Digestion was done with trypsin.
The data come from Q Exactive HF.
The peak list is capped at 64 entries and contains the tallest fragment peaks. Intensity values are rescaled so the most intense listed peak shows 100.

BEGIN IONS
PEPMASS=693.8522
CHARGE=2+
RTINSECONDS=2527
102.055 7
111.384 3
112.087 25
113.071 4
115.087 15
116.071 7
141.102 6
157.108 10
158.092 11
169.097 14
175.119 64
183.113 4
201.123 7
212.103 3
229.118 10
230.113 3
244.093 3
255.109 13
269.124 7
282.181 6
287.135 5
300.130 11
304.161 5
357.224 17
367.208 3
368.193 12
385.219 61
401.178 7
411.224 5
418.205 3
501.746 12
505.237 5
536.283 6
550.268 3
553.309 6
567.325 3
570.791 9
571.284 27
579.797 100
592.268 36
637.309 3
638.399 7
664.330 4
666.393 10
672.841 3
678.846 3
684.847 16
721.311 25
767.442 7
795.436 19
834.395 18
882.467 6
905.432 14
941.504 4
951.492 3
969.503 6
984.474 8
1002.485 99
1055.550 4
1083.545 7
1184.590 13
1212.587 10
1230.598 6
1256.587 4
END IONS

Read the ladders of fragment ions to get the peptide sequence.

Precursor at m/z 693.8522 and 2+, hence neutral mass 1385.690 Da.

From a start of water plus a proton (19.018), the y ions read from the C-terminal end:
y1 175.119: +156.101 = R
y2 304.161: +129.042 = E
y3 418.205: +114.044 = N
y4 505.237: +87.032 = S
y5 592.268: +87.031 = S
y6 721.311: +129.043 = E
y7 834.395: +113.084 = L/I
y8 905.432: +71.037 = A
y9 1002.485: +97.053 = P
What remains between the final y ion and the whole peptide (MH+)? 384.21 = a gap that this step does not resolve

The b ladder begins at 1.007 (a proton) and is read from the N-terminus:
b2 229.118: +228.111 = a gap that fits D + L/I, or E + V, or M + P (order open)
b3 385.219: +156.101 = R
b5 553.309: +168.090 = a gap that fits A + P (order open)
b6 666.393: +113.084 = L/I
b7 795.436: +129.043 = E
b8 882.467: +87.031 = S
b9 969.503: +87.036 = S
b10 1083.545: +114.042 = N
b11 1212.587: +129.042 = E
Gap from the last b ion to MH+ - H2O: 156.10 = R

Reading, N- to C-terminus: {228.111}RPALESSNER (unresolved stretches are given as masses). Mass does not tell L from I, so L stands for either.

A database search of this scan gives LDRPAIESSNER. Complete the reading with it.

LD accounts for the 228.111 gap (calc. 228.111).
The peptide's calculated mass is 1385.690 Da.

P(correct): 99%
Annotated peaks:
579.80: y10^2+
1002.49: y9
175.12: y1
385.22: b3
592.27: y5
571.28: y10-NH3^2+
112.09: immonium R-NH3
721.31: y6
795.44: b7
834.40: y7
357.22: a3
684.85: precursor-H2O^2+
905.43: y8
169.10: int(PA)
1184.59: a11
501.75: y9^2+
368.19: b3-NH3
158.09: y1-NH3
229.12: b2
666.39: b6
1212.59: b11
157.11: y1-H2O
570.79: y10-H2O^2+
984.47: y9-H2O
1083.55: b10
767.44: a7
638.40: a6
401.18: y3-NH3
201.12: a2
102.06: immonium E
141.10: int(PA-CO)
282.18: int(PAI)
536.28: b5-NH3
969.50: b9
553.31: b5
882.47: b8
505.24: y4
304.16: y2
287.14: y2-NH3
411.22: int(PAIE)
941.50: a9
1055.55: a10
1256.59: y11-NH3
418.21: y3
637.31: y11^2+
951.49: b9-H2O
367.21: b3-H2O
244.09: int(NE)